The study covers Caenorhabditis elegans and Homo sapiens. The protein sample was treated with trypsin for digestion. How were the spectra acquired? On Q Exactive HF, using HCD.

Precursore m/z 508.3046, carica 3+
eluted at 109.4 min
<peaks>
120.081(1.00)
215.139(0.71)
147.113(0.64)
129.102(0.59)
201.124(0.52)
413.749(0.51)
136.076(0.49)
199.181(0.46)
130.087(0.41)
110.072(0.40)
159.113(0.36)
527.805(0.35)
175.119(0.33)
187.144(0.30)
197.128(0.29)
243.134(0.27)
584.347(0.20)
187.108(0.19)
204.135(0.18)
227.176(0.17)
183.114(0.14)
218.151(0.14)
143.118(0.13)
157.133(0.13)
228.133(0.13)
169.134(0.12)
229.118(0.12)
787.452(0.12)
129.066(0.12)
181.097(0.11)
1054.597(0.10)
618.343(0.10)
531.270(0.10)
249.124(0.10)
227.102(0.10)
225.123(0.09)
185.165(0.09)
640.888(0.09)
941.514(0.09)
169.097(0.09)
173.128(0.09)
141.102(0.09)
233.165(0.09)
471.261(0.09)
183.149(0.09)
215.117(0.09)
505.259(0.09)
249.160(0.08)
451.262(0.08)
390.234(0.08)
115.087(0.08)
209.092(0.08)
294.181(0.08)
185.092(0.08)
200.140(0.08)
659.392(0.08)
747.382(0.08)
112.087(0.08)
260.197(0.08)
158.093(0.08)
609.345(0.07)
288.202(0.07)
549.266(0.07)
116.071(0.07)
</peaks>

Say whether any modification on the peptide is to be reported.
Negative.

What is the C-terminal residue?
Lysine [K].

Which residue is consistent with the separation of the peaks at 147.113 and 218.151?
The two peaks differ by 71.038; this matches alanine (A), residue mass 71.037.

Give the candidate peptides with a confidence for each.
1) ELLILDARPAVNAK, 99%

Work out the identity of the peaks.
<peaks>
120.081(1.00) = none
215.139(0.71) = a_2
147.113(0.64) = y_1
129.102(0.59) = y_1-H2O
201.124(0.52) = y_2-NH3
413.749(0.51) = y_8++
136.076(0.49) = none
199.181(0.46) = none
130.087(0.41) = y_1-NH3
110.072(0.40) = none
159.113(0.36) = none
527.805(0.35) = y_10++
175.119(0.33) = none
187.144(0.30) = none
197.128(0.29) = none
243.134(0.27) = b_2
584.347(0.20) = y_11++
187.108(0.19) = none
204.135(0.18) = none
227.176(0.17) = none
183.114(0.14) = none
218.151(0.14) = y_2
143.118(0.13) = none
157.133(0.13) = none
228.133(0.13) = none
169.134(0.12) = none
229.118(0.12) = none
787.452(0.12) = none
129.066(0.12) = none
181.097(0.11) = none
1054.597(0.10) = y_10
618.343(0.10) = none
531.270(0.10) = none
249.124(0.10) = none
227.102(0.10) = none
225.123(0.09) = b_2-H2O
185.165(0.09) = none
640.888(0.09) = y_12++
941.514(0.09) = y_9
169.097(0.09) = none
173.128(0.09) = none
141.102(0.09) = none
233.165(0.09) = none
471.261(0.09) = y_9++
183.149(0.09) = none
215.117(0.09) = none
505.259(0.09) = none
249.160(0.08) = none
451.262(0.08) = none
390.234(0.08) = none
115.087(0.08) = none
209.092(0.08) = none
294.181(0.08) = none
185.092(0.08) = none
200.140(0.08) = y_2-H2O
659.392(0.08) = none
747.382(0.08) = none
112.087(0.08) = imm R-NH3
260.197(0.08) = none
158.093(0.08) = none
609.345(0.07) = none
288.202(0.07) = none
549.266(0.07) = none
116.071(0.07) = none
</peaks>

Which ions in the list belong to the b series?
b2.

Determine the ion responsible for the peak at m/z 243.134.
The peak at m/z 243.134 comes from b_2, that is, the first 2 residues (EL), charge 1+.